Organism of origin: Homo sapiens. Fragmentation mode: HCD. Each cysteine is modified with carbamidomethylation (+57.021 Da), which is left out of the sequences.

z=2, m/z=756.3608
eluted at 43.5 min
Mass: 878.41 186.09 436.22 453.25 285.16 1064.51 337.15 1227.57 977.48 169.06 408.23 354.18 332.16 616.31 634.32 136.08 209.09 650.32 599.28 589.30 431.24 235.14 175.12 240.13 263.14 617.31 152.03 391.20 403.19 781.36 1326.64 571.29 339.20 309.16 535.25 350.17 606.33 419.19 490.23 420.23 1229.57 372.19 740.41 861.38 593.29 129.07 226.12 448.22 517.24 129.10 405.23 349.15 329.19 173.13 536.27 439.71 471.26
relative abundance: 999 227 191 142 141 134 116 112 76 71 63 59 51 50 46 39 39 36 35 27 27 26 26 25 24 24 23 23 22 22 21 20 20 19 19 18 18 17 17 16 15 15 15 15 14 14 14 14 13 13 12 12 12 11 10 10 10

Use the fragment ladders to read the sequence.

Precursor: m/z 756.3608; charge: 2+; neutral mass: 1510.707 Da.

y ladder, read from the C-terminal end, beginning with water plus a proton (19.018):
y1 175.12: +156.10 = R
y3 405.23: +230.11 = maybe E + T, or M + V; order not shown
y4 536.27: +131.04 = M
y5 593.29: +57.02 = G
y6 650.32: +57.03 = G
y7 781.36: +131.04 = M
y8 878.41: +97.05 = P
y9 977.48: +99.07 = V
y10 1064.51: +87.03 = S
y11 1227.57: +163.06 = Y
y12 1326.64: +99.07 = V
MH+ - last y ion: 185.07 = maybe A + N, or G + Q; order not shown

b-ion series, N-terminus onward, starting at 1.007 (a proton):
b2 186.09: +185.08 = maybe A + N, or G + Q; order not shown
b3 285.16: +99.07 = V
b4 448.22: +163.06 = Y
b5 535.25: +87.03 = S
b6 634.32: +99.07 = V

Result: [185.08 Da]VYSVPMGGM[230.11 Da]R, incomplete where a mass is shown.

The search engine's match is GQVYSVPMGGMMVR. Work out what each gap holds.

185.08: GQ, 185.080 by calculation
230.11: MV, 230.109 by calculation
Whole peptide: calculated 1510.709 Da, measured 1510.707.

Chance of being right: 99%
Ion assignments: immonium Y 136.08; b2-NH3 169.06; y1 175.12; b2 186.09; VY-CO internal 235.14; VY internal 263.14; b3 285.16; VYS-H2O internal 332.16; VYS internal 350.17; QVY internal 391.20; y3 405.23; y8(2+) 439.71; b4 448.22; b5-H2O 517.24; b5 535.25; y4 536.27; y5 593.29; a6 606.33; b6-H2O 616.31; b6 634.32; y6 650.32; y7 781.36; y8-NH3 861.38; y8 878.41; y9 977.48; y10 1064.51; y11 1227.57; y12 1326.64